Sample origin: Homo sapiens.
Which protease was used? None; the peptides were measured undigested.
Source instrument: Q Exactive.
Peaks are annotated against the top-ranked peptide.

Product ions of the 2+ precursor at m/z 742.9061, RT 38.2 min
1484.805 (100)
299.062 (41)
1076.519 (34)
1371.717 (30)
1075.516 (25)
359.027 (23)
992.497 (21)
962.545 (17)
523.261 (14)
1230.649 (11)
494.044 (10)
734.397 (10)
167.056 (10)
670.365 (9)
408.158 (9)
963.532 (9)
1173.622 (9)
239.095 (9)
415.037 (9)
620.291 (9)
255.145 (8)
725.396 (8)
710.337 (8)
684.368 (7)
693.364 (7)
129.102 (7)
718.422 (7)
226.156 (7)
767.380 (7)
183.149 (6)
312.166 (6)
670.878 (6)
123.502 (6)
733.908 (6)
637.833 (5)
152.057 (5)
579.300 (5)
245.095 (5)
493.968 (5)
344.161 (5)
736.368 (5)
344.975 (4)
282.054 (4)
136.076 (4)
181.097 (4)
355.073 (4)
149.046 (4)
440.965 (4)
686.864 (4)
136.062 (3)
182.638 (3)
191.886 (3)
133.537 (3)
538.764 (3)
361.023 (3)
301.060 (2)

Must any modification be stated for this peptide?
No, none to report.

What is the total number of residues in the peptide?
Number of residues: 15.

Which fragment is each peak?
1484.805 is p, 1371.717 is y_14, 992.497 is y_10, 962.545 is b_10, 523.261 is y_5, 1230.649 is b_13, 734.397 is p-NH3++, 255.145 is y_2, 684.368 is b_14++, 718.422 is b_8, 767.380 is y_7, 183.149 is a_2, 312.166 is y_3, 637.833 is y_13++

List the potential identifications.
LPGPKPGAPFPNGHV
ID confidence: very high, 99%

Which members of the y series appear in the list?
y2, y3, y5, y7, y10, y13 and y14.

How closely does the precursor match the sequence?
Calculated m/z: 742.9041; error: +2.7 ppm.

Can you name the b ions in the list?
b8, b10, b13 and b14.